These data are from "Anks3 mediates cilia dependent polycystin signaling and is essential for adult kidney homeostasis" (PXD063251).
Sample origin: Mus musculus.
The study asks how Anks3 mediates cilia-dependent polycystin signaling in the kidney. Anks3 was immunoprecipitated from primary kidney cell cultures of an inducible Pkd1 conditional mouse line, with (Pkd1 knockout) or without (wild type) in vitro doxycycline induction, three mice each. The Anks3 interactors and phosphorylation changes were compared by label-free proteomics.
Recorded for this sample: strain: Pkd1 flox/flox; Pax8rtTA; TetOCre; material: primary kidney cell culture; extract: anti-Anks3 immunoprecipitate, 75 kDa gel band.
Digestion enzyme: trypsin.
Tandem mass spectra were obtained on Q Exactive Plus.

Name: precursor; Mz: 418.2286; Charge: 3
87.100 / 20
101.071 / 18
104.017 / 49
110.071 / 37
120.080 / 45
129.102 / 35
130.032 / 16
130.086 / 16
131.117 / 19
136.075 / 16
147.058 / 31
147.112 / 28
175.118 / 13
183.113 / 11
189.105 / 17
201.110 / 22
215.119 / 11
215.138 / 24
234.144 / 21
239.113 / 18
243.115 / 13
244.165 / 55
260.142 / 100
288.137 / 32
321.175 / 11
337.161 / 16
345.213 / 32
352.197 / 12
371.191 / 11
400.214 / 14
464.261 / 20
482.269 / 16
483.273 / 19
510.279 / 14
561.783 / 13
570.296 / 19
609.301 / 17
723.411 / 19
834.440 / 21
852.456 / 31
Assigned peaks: 101.071 -> Q immonium; 110.071 -> H immonium; 129.102 -> y1-H2O; 130.086 -> y1-NH3; 147.112 -> y1; 239.113 -> int. HT; 244.165 -> y2; 260.142 -> a2; 288.137 -> b2; 345.213 -> y3; 352.197 -> int. LHT; 371.191 -> int. LEQ; 464.261 -> y4-H2O; 482.269 -> y4; 483.273 -> y8++; 561.783 -> y9-NH3++; 570.296 -> y9++; 723.411 -> y6; 834.440 -> y7-H2O; 852.456 -> y7
Proposed sequence: IC[Propionamide]LEQLHTPK [90%]
Formula: C55H93N15O16S
Calculated mass: 1251.6645 Da
Cleavages seen: 8 of 9
Precursor neutral mass: 1251.664 Da
Order not shown by the fragments: Q5-L6